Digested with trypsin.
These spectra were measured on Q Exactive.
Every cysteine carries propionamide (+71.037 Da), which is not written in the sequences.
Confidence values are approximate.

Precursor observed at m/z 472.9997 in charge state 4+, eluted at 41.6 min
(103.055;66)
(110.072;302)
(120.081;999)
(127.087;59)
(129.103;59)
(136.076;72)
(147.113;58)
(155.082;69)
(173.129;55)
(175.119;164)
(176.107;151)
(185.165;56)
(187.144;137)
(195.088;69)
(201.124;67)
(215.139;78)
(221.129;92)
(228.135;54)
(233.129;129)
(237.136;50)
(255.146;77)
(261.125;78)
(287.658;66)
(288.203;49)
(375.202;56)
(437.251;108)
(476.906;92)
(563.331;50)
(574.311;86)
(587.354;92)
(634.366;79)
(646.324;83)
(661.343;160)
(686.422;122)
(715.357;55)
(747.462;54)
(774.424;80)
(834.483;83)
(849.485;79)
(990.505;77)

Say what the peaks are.
175.119 [y1]; 437.251 [y3]; 574.311 [y4]; 287.658 [y4++]; 661.343 [y5]; 774.424 [y6]; 990.505 [y8]; 646.324 [y11++]; 476.906 [y12+++]; 221.129 [a2]; 127.087 [internal-GP-CO]; 155.082 [internal-GP]; 173.129 [internal-LS-CO]; 187.144 [internal-TI-CO]; 195.088 [internal-HG]; 201.124 [internal-LS]; 215.139 [internal-TI]; 237.136 [internal-VH]; 110.072 [H immonium]; 120.081 [F immonium]; 136.076 [Y immonium]

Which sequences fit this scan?
FTIVHGPFSELSHYVR, probability 99%

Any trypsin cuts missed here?
None present.